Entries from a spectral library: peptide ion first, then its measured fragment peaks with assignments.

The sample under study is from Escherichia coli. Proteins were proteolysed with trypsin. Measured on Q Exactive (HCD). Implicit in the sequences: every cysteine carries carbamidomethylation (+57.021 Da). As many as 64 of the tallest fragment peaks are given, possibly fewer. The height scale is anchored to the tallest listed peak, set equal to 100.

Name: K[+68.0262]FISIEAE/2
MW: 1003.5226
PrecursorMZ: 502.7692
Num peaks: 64
102.055 38 imm. E
103.040 3
104.054 3
110.072 6
117.055 11
120.081 18 imm. F
129.102 7
130.050 31 y1-H2O
130.087 3
133.086 14
136.076 13
143.082 2
147.113 5
148.061 97 y1
152.107 100
155.081 4
159.092 3
166.086 3
167.056 3
169.134 17 a1
173.092 5
173.128 4 int IS-CO
175.119 11
183.076 5
184.061 4
199.180 5
201.087 11 y2-H2O
201.124 8 int IS
207.113 3
211.144 4
213.087 6
219.098 42 y2
226.119 3
229.117 3
240.168 3
249.160 4
261.157 3
268.165 3
277.155 3
299.062 5
303.177 5
304.175 3
308.162 5
310.207 2
316.202 29 a2
326.171 9
330.168 2 int SIE
344.197 27 b2
359.192 3
379.188 3
379.229 6
397.200 3
429.285 3 a3
439.248 3
455.219 3
457.281 24 b3
473.237 4
490.582 3
508.276 3
526.286 17
544.297 9
592.248 3
639.364 4
778.360 4
P(correct): 90%